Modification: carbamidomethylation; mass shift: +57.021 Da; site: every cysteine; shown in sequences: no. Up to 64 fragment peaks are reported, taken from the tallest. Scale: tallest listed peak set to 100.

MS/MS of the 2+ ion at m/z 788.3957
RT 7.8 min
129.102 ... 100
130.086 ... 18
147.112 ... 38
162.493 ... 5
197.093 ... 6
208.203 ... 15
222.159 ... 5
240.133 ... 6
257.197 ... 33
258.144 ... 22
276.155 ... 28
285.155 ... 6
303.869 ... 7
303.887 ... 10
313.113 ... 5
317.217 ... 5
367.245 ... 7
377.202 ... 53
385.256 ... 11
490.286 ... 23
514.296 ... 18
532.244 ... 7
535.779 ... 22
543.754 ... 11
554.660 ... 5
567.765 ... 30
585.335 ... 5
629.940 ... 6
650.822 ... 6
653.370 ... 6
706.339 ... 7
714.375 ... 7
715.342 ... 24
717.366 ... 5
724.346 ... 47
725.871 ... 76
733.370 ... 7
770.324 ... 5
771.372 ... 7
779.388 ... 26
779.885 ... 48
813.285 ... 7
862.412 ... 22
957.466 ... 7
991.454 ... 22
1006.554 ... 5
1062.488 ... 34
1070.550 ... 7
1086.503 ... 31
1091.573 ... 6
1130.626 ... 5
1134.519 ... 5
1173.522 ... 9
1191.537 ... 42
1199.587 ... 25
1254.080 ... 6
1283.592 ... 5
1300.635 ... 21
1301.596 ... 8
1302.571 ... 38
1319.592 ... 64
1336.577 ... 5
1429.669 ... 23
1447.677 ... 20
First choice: KKQEAEENEITEK
P(correct): 0.99
Mods: none | Elemental formula: C65H110N18O27 | Calculated mass: 1574.7788 Da | Precursor error: -1.2 ppm | Explained intensity: 75% | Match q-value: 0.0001 | Taxon: Homo sapiens | Neutral mass: 1574.777 Da | Order not fixed by the main ion series: none
Fragment annotation:
129.102 ... 100 y1-18
130.086 ... 18 y1-17
147.112 ... 38 y1
162.493 ... 5 none
197.093 ... 6 none
208.203 ... 15 none
222.159 ... 5 none
240.133 ... 6 none
257.197 ... 33 b2
258.144 ... 22 y2-18
276.155 ... 28 y2
285.155 ... 6 none
303.869 ... 7 none
303.887 ... 10 none
313.113 ... 5 none
317.217 ... 5 none
367.245 ... 7 b3-18
377.202 ... 53 y3
385.256 ... 11 b3
490.286 ... 23 y4
514.296 ... 18 b4
532.244 ... 7 none
535.779 ... 22 none
543.754 ... 11 b9^2
554.660 ... 5 none
567.765 ... 30 none
585.335 ... 5 b5
629.940 ... 6 none
650.822 ... 6 b11^2
653.370 ... 6 none
706.339 ... 7 b12-18^2
714.375 ... 7 b6
715.342 ... 24 b12^2
717.366 ... 5 none
724.346 ... 47 y12^2
725.871 ... 76 none
733.370 ... 7 y6
770.324 ... 5 none
771.372 ... 7 none
779.388 ... 26 precursor-18^2
779.885 ... 48 precursor-17^2
813.285 ... 7 none
862.412 ... 22 y7
957.466 ... 7 b8
991.454 ... 22 y8
1006.554 ... 5 none
1062.488 ... 34 y9
1070.550 ... 7 none
1086.503 ... 31 b9
1091.573 ... 6 none
1130.626 ... 5 none
1134.519 ... 5 none
1173.522 ... 9 y10-18
1191.537 ... 42 y10
1199.587 ... 25 b10
1254.080 ... 6 none
1283.592 ... 5 none
1300.635 ... 21 b11
1301.596 ... 8 none
1302.571 ... 38 y11-17
1319.592 ... 64 y11
1336.577 ... 5 none
1429.669 ... 23 b12
1447.677 ... 20 y12

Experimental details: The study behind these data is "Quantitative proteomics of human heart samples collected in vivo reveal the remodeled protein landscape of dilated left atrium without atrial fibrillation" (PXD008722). The specimen is from Homo sapiens. Recorded for this sample: material: right atrium biopsy; clinical group: mitral valve regurgitation; fraction: 3. Proteins were cut into peptides with trypsin. Fragmentation by HCD; spectra measured on Q Exactive.